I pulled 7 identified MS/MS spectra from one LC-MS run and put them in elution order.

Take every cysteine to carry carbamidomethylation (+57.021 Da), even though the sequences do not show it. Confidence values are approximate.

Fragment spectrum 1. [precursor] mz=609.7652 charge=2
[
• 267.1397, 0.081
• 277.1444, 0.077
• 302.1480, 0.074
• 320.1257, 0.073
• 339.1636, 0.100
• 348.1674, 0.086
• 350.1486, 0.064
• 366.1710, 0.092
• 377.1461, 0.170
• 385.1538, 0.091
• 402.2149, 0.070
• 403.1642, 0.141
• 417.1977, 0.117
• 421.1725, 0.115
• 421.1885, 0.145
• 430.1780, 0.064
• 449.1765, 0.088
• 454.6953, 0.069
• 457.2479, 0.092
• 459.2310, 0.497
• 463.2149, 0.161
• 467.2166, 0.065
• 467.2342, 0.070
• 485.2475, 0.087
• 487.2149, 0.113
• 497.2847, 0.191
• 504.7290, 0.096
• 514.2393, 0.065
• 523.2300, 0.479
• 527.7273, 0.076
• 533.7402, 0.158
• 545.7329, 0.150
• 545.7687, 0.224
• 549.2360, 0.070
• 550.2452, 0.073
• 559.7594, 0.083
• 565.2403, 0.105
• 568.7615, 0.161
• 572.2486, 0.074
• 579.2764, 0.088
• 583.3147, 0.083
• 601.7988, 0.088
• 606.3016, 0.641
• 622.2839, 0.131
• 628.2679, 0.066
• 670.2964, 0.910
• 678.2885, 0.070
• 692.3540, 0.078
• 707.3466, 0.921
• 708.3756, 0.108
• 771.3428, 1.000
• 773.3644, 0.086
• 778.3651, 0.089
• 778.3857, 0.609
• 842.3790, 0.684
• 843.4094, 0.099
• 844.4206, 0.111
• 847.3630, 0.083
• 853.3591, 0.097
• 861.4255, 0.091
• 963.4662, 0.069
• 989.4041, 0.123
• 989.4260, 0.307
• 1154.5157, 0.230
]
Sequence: GATM(+15.99)ATFGGM(+15.99)SR
Confidence: high
Monoisotopic mass: 1217.5169 Da | Mass error: -0.9 ppm | Intensity explained: 59% | Bonds covered: 6 of 11 | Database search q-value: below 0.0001 | Taxon: Schizosaccharomyces pombe
Fragment matches: 320.1257 int(ATM(+15.99)); 377.1461 b_4; 421.1725 int(TM(+15.99)AT); 430.1780 b_5-H2O; 449.1765 y_4-NH3; 459.2310 y_5-CH4SO; 523.2300 y_5; 545.7329 y_10++; 549.2360 b_6; 572.2486 y_11-H2O++; 606.3016 y_6-CH4SO; 670.2964 y_6; 678.2885 b_7-H2O; 707.3466 y_7-CH4SO; 771.3428 y_7; 778.3857 y_8-CH4SO; 842.3790 y_8; 989.4260 y_9

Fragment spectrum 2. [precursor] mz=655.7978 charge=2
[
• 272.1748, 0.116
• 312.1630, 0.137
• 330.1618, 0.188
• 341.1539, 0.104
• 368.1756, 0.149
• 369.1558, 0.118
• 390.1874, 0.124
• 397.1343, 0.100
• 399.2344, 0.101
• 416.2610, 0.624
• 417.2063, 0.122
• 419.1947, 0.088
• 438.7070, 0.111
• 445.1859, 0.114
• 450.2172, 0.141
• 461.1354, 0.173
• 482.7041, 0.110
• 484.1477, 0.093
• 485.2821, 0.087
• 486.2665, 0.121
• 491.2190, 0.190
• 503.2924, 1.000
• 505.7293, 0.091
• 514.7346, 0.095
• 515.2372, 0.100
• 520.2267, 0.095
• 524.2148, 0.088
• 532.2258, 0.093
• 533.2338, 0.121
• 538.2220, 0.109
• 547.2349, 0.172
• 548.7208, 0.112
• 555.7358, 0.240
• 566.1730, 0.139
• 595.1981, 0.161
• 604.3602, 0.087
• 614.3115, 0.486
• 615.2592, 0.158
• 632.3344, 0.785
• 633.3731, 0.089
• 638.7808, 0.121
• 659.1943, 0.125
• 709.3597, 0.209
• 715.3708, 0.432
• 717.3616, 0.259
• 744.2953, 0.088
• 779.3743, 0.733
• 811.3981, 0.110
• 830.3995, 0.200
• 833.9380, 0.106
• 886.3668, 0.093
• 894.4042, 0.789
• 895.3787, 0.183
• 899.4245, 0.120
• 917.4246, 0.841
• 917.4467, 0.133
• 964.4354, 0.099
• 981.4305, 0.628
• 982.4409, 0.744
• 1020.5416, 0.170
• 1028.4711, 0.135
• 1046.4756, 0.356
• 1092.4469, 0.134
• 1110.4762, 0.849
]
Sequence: SLESDM(+15.99)ESLQR
Confidence: high
Monoisotopic mass: 1309.5820 Da | Mass error: -0.7 ppm | Intensity explained: 60% | Bonds covered: 7 of 10 | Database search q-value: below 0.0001 | Taxon: Schizosaccharomyces pombe
Fragment matches: 330.1618 b_3; 390.1874 y_6++; 399.2344 y_3-NH3; 416.2610 y_3; 417.2063 b_4; 482.7041 y_8-NH3++; 485.2821 y_4-H2O; 486.2665 y_4-NH3; 491.2190 y_8++; 503.2924 y_4; 532.2258 b_5; 547.2349 y_9-NH3++; 555.7358 y_9++; 615.2592 b_6-CH4SO; 632.3344 y_5; 715.3708 y_6-CH4SO; 779.3743 y_6; 830.3995 y_7-CH4SO; 894.4042 y_7; 981.4305 y_8; 982.4409 y_8 13C; 1046.4756 y_9-CH4SO; 1092.4469 y_9-H2O; 1110.4762 y_9

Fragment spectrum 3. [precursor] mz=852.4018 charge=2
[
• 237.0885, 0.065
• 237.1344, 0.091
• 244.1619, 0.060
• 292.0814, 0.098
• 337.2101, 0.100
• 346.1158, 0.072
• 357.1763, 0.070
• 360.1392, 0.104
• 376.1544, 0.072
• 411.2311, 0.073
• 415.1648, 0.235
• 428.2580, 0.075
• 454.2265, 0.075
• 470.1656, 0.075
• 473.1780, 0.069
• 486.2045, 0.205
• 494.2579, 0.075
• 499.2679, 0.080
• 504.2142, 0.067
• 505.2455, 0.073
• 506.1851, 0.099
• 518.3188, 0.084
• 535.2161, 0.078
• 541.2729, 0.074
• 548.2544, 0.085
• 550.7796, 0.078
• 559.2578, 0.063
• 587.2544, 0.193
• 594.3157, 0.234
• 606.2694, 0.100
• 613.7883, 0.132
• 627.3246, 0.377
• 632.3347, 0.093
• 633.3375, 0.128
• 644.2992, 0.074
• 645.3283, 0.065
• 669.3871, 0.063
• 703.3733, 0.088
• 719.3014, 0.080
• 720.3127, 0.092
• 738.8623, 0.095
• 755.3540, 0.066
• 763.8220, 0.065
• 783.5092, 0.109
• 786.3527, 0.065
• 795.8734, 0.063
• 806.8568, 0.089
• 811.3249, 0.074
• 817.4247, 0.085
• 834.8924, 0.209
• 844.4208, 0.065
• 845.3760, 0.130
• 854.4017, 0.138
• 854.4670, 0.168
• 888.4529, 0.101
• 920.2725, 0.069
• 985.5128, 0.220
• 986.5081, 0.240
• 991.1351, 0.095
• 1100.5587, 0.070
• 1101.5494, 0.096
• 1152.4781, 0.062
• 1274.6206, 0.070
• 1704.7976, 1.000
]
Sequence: VHVYQFNNCNPSPK
Confidence: fairly high
Monoisotopic mass: 1702.7886 Da | Mass error: +0.3 ppm | Intensity explained: 11% | Bonds covered: 6 of 13 | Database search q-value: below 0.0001 | Taxon: Schizosaccharomyces pombe
Fragment matches: 237.1344 b_2; 244.1619 y_2; 411.2311 y_4-NH3; 428.2580 y_4; 499.2679 b_4; 627.3246 b_5; 888.4529 b_7

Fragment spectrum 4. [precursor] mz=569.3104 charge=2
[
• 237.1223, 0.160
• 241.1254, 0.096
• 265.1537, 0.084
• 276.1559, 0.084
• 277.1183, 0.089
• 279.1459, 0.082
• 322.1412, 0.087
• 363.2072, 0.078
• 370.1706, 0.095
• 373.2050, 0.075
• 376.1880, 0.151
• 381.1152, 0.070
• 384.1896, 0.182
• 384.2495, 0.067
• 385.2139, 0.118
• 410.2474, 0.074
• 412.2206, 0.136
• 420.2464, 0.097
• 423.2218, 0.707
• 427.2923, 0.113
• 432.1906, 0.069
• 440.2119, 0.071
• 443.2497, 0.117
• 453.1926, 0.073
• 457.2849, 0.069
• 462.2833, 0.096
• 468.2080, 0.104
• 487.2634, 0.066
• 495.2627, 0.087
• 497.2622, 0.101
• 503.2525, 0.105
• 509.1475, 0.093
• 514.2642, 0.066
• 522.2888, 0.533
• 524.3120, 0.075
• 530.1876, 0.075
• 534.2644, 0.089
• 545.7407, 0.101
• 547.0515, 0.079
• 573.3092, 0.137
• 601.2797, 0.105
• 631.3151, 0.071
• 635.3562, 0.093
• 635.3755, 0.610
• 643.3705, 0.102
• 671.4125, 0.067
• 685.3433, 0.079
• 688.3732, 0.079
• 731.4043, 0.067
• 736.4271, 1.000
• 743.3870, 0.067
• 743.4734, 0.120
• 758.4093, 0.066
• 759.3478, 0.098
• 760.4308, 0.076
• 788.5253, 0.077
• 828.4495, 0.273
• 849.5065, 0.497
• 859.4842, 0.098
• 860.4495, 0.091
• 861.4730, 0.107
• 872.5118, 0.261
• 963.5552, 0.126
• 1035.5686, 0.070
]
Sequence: SSNLTIVFEK
Confidence: high
Monoisotopic mass: 1136.6077 Da | Mass error: -1.3 ppm | Intensity explained: 46% | Bonds covered: 7 of 9 | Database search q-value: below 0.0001 | Taxon: Schizosaccharomyces pombe
Fragment matches: 276.1559 y_2; 277.1183 int(FE); 376.1880 int(VFE); 384.1896 b_4-H2O; 423.2218 y_3; 427.2923 int(LTIV); 503.2525 b_5; 522.2888 y_4; 635.3755 y_5; 736.4271 y_6; 849.5065 y_7; 963.5552 y_8

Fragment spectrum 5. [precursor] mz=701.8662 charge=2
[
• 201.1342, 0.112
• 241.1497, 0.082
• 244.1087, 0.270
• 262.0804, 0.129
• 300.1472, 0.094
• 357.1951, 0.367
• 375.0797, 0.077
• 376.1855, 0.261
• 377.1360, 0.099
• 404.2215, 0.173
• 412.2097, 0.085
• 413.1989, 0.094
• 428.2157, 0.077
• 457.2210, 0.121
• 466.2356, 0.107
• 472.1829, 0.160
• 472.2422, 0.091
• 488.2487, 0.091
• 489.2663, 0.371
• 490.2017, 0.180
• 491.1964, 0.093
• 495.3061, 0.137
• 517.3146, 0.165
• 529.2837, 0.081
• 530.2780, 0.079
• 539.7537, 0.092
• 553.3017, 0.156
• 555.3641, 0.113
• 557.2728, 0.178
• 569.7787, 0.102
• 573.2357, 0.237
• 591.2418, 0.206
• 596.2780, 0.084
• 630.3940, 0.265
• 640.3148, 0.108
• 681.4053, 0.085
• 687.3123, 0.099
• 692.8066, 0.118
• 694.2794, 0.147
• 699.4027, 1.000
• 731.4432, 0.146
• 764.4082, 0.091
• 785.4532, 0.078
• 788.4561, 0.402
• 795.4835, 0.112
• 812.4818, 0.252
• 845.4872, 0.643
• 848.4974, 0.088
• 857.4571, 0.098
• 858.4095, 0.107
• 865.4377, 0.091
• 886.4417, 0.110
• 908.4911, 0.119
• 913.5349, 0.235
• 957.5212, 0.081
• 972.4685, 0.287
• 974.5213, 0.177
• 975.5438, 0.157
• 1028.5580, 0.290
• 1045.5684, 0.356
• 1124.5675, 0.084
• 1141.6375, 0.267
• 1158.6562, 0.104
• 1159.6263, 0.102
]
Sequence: TCIDTIPILDNK
Confidence: high
Monoisotopic mass: 1401.7174 Da | Mass error: +0.3 ppm | Intensity explained: 35% | Bonds covered: 7 of 11 | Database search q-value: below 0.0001 | Taxon: Schizosaccharomyces pombe
Fragment matches: 262.0804 b_2; 376.1855 y_3; 472.1829 b_4-H2O; 472.2422 y_4-NH3; 489.2663 y_4; 490.2017 b_4; 573.2357 b_5-H2O; 591.2418 b_5; 681.4053 y_6-H2O; 699.4027 y_6; 812.4818 y_7; 913.5349 y_8; 1028.5580 y_9; 1124.5675 b_10-H2O; 1141.6375 y_10
Another precursor seems to contribute: GWLAEGGTLIGTAR (2+, m/z 701.38): 244.1087 b_2; 404.2215 y_4; 557.2728 b_5; 630.3940 y_6; 731.4432 y_7; 788.4561 y_8; 845.4872 y_9; 974.5213 y_10

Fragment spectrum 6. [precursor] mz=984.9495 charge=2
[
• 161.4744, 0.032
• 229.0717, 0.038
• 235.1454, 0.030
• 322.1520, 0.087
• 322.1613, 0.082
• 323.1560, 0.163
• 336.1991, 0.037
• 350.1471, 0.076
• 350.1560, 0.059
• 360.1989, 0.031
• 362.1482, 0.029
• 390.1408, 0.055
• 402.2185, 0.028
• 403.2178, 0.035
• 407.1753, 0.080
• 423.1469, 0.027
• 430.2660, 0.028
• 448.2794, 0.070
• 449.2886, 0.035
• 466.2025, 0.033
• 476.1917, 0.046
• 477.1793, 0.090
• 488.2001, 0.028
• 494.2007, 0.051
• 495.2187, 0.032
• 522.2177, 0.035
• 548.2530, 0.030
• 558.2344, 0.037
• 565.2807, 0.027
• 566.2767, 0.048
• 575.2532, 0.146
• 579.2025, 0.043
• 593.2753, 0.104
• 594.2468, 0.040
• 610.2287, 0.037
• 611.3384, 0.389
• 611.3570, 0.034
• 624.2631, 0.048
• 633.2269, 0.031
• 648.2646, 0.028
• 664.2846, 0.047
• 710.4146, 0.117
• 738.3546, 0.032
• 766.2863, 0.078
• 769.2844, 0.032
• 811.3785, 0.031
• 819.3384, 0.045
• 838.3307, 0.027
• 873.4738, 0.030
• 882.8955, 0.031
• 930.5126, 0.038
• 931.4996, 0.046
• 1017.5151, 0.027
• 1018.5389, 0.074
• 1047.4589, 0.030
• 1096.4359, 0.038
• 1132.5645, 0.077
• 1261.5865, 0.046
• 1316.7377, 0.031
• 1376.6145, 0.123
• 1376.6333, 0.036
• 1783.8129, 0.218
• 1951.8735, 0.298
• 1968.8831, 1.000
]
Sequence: WYGSVDEDSGYVYLTSK
Confidence: high
Monoisotopic mass: 1967.8789 Da | Mass error: +2.8 ppm | Intensity explained: 54% | Bonds covered: 11 of 16 | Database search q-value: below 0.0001 | Taxon: Schizosaccharomyces pombe
Fragment matches: 322.1520 a_2; 350.1471 b_2; 407.1753 b_3; 430.2660 y_4-H2O; 448.2794 y_4; 476.1917 b_4-H2O; 494.2007 b_4; 565.2807 a_5; 575.2532 b_5-H2O; 593.2753 b_5; 611.3384 y_5; 710.4146 y_6; 738.3546 y_13++; 819.3384 b_7-H2O; 873.4738 y_7; 882.8955 y_16-H2O++; 1017.5151 y_9; 1096.4359 b_10; 1132.5645 y_10; 1261.5865 y_11; 1376.6145 y_12; 1968.8831 parent

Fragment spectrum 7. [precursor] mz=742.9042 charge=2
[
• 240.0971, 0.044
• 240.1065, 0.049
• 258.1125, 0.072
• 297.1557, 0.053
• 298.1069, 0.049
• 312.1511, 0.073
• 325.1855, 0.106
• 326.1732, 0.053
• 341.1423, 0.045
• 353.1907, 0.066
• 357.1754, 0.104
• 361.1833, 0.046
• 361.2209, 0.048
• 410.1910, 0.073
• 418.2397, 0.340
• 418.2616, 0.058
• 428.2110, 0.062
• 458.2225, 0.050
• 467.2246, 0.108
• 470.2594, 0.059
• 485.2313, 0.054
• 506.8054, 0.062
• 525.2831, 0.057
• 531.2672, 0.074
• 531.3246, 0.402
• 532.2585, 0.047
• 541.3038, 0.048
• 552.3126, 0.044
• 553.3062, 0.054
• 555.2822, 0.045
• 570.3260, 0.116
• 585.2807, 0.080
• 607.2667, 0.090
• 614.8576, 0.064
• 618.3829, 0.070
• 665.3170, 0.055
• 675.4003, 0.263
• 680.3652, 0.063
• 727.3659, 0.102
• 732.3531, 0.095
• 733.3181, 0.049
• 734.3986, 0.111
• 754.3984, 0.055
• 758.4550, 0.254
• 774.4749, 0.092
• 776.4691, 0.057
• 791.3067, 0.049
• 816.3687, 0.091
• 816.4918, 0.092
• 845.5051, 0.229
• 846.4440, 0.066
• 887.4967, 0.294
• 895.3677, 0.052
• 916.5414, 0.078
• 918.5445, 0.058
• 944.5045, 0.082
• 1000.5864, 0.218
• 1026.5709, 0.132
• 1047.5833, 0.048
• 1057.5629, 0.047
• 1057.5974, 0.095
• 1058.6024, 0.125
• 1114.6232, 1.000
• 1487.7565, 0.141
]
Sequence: EAGIGGLENIISGVR
Confidence: high
Monoisotopic mass: 1483.7995 Da | Mass error: -3.8 ppm | Intensity explained: 50% | Bonds covered: 8 of 14 | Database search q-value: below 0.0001 | Taxon: Schizosaccharomyces pombe
Fragment matches: 240.0971 b_3-H2O; 258.1125 b_3; 357.1754 int(LEN); 418.2397 y_4; 428.2110 b_5; 467.2246 b_6-H2O; 470.2594 int(LENI); 485.2313 b_6; 531.3246 y_5; 727.3659 b_8; 734.3986 parent-NH3++; 758.4550 y_7; 887.4967 y_8; 1000.5864 y_9; 1057.5974 y_10; 1058.6024 y_10 13C; 1114.6232 y_11

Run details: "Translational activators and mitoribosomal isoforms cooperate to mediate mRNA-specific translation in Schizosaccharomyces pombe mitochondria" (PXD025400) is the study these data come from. The origin of the sample is Schizosaccharomyces pombe 927. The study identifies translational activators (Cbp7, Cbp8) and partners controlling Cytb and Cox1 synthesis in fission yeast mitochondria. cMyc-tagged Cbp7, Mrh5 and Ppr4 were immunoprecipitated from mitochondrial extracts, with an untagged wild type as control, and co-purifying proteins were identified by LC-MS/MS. Experimental condition: material: mitochondria; extract: anti-cMyc immunoprecipitate. Proteins were subjected to digestion with trypsin. The instrument was timsTOF Pro.